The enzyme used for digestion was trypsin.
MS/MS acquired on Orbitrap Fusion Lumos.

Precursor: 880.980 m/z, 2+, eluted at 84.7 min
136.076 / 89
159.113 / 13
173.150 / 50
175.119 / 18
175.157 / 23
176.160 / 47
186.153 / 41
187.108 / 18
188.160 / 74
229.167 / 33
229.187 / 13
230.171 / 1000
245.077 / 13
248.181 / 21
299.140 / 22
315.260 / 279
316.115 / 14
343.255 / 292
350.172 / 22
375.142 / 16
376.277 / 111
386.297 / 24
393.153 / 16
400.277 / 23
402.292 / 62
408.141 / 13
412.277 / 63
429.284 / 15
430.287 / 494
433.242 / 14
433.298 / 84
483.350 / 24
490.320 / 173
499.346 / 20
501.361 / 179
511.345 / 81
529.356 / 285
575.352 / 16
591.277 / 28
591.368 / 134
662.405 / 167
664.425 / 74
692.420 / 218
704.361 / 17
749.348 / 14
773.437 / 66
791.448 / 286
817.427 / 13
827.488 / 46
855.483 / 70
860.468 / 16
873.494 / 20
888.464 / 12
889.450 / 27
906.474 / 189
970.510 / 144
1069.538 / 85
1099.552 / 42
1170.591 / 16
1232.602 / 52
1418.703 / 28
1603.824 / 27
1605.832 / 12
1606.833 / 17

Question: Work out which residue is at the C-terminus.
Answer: Lysine [K].

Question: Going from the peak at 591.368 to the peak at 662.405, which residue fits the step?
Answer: Gap 71.037: alanine (A), residue mass 71.037.

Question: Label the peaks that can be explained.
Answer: 376.277 -> y1, 433.298 -> y2, 490.320 -> y3, 591.368 -> y4, 662.405 -> y5, 791.448 -> y6, 906.474 -> y7, 1069.538 -> y8, 1232.602 -> y9, 1418.703 -> y11, 343.255 -> b1, 430.287 -> b2, 529.356 -> b3, 692.420 -> b4, 855.483 -> b5, 970.510 -> b6, 1099.552 -> b7, 1170.591 -> b8, 773.437 -> y6-H2O, 888.464 -> y7-H2O, 889.450 -> y7-NH3, 412.277 -> b2-H2O, 511.345 -> b3-H2O, 315.260 -> a1, 402.292 -> a2, 501.361 -> a3, 664.425 -> a4, 827.488 -> a5, 159.113 -> internal SV-CO, 187.108 -> internal SV, 245.077 -> internal N(deam)E, 316.115 -> internal N(deam)EA, 350.172 -> internal SVY, 408.141 -> internal YN(deam)E, 136.076 -> imm. Y, 230.171 -> tag ion

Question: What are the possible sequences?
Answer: (tmt)-ISVYYN(deam)EATGGK(tmt)
Probability: 99%
Lower-ranked matches: -